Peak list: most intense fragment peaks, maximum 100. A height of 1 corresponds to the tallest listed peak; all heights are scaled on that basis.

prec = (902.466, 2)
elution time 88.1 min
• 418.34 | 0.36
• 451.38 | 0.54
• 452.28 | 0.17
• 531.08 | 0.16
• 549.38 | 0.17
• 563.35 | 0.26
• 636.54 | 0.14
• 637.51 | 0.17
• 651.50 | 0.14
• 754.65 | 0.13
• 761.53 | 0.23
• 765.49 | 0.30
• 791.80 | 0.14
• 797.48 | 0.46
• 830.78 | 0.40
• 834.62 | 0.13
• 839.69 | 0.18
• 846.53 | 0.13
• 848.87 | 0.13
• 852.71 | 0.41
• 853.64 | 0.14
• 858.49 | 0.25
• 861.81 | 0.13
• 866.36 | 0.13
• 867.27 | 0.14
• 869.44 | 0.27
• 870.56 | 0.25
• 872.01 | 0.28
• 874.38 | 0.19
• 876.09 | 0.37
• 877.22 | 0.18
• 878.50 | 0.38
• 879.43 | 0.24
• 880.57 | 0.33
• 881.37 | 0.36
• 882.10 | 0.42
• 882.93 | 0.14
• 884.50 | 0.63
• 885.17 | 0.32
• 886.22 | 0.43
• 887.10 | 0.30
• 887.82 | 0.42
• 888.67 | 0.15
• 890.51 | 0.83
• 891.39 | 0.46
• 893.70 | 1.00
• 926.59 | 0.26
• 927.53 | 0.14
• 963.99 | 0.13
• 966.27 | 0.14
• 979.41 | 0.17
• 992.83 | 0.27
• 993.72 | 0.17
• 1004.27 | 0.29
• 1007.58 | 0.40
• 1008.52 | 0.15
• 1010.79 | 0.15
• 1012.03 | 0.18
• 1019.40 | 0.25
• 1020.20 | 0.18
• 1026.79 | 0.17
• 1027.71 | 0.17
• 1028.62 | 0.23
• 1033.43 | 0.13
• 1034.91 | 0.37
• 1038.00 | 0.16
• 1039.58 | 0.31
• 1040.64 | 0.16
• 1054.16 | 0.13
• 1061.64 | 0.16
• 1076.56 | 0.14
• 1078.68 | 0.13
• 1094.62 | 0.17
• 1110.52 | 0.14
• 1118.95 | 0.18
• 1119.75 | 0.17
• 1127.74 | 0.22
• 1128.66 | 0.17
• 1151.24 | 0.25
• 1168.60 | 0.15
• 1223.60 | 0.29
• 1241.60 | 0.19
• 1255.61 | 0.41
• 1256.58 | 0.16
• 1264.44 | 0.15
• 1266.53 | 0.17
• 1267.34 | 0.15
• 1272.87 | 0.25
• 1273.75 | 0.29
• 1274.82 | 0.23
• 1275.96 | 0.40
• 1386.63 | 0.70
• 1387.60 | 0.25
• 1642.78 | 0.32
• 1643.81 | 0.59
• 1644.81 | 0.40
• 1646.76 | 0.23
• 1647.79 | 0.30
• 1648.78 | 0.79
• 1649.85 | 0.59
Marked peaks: 418.34 (b1), 549.38 (b2), 563.35 (y5), 765.49 (b4), 797.48 (y7), 878.50 (b5), 879.43 (b5+i), 893.70 (p-18(2+)), 926.59 (y8), 927.53 (y8+i), 1007.58 (b6), 1008.52 (b6+i), 1039.58 (y9), 1040.64 (y9+i), 1076.56 (b7-18), 1094.62 (b7), 1168.60 (y10), 1223.60 (b8-18), 1241.60 (b8), 1255.61 (y11), 1256.58 (y11+i), 1386.63 (y12), 1387.60 (y12+i)
Matches:
1. (+304.21)-LMSELESFPGSFR (confident, 99%)
Molecular formula: C75[13C]7H127N17[15N]2O24S
Theoretical neutral mass: 1802.9198 Da
Share of listed intensity explained: 26%
Cleavages seen: 8 of 12
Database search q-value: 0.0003
Taxon: Homo sapiens
Measured neutral mass: 1802.917 Da

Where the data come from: Biological source: Homo sapiens. Sample conditions: strain: HEK293T; material: cultured cells; extract: AHA-labelled newly synthesized proteins, streptavidin enrichment. The peptides result from digestion with trypsin. MS2 spectra: CID, acquired on Orbitrap Fusion Lumos. Fragment masses are of low resolution, good to about 0.5 m/z.